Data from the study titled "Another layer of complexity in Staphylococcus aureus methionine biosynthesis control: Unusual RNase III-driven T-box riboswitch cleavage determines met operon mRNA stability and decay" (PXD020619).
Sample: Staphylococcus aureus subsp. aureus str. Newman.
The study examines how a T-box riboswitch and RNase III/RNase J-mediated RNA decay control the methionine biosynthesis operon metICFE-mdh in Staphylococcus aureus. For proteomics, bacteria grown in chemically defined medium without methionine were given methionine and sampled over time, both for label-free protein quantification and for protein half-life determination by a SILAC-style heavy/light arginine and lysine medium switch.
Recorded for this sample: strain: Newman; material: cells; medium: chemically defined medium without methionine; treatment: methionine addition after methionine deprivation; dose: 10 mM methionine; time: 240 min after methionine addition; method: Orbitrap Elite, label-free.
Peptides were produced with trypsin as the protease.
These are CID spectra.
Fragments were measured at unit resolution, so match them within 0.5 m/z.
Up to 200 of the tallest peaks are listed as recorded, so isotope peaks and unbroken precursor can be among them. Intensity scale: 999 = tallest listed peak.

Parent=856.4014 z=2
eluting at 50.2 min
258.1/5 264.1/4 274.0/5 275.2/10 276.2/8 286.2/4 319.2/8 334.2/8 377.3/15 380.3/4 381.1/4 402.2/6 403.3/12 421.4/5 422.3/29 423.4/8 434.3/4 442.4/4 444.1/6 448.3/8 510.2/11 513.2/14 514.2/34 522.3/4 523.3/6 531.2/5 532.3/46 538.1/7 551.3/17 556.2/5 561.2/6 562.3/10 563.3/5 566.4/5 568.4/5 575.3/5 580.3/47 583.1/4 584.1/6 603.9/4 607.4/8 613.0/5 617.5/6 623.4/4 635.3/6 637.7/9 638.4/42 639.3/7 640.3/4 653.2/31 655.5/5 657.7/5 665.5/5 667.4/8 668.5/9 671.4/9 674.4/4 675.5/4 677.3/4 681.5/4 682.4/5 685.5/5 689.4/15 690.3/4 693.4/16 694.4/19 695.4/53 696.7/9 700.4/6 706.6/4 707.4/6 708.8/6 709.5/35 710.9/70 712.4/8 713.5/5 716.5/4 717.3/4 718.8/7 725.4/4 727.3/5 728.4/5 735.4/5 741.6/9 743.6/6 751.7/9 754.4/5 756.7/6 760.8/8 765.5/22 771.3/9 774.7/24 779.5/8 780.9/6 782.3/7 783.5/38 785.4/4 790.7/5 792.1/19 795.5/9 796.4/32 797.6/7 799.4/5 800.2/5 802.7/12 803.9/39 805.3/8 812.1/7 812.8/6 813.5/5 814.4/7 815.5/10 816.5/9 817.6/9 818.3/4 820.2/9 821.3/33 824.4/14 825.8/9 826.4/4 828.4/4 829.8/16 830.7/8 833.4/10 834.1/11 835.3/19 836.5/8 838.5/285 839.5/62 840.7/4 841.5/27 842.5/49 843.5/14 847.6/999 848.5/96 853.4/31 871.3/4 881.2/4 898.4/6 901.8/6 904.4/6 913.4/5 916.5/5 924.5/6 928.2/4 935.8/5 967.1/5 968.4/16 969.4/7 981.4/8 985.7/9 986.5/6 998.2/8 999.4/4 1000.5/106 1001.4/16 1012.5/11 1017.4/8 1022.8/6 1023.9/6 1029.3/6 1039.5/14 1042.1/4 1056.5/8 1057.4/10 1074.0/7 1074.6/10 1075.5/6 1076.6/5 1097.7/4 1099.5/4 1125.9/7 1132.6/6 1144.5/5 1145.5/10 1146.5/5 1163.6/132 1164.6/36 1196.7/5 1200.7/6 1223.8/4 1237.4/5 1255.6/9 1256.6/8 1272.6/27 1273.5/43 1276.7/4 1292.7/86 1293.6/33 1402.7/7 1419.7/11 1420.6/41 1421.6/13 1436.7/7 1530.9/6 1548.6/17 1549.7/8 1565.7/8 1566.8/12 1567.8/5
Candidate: QYKEYFGSASEFQK (0.99)
Precursor error: -0.4 ppm
Bond coverage: 9 of 13
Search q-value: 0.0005
From protein: GMP reductase (guaC, A6QGN9)
Peak assignments: 847.6 = prec-H2O++; 1163.6 = y10+; 1000.5 = y9+; 1292.7 = y11+; 710.9 = y12++; 695.4 = b5-NH3+; 842.5 = b6-NH3+; 532.3 = b4-NH3+; 1273.5 = b11-NH3+; 638.4 = y5+; 1420.6 = b12-NH3+; 1164.6 = y10+ M+1; 709.5 = y6+; 1293.6 = y11+ M+1; 796.4 = y7+; 853.4 = y8+; 422.3 = y3+; 841.5 = b6-H2O+; 1272.6 = b11-H2O+; 1001.4 = y9+ M+1; 843.5 = b6-NH3+ M+1; 1421.6 = b12-NH3+ M+1; 423.4 = y3+ M+1; 639.3 = y5+ M+1; 797.6 = y7+ M+1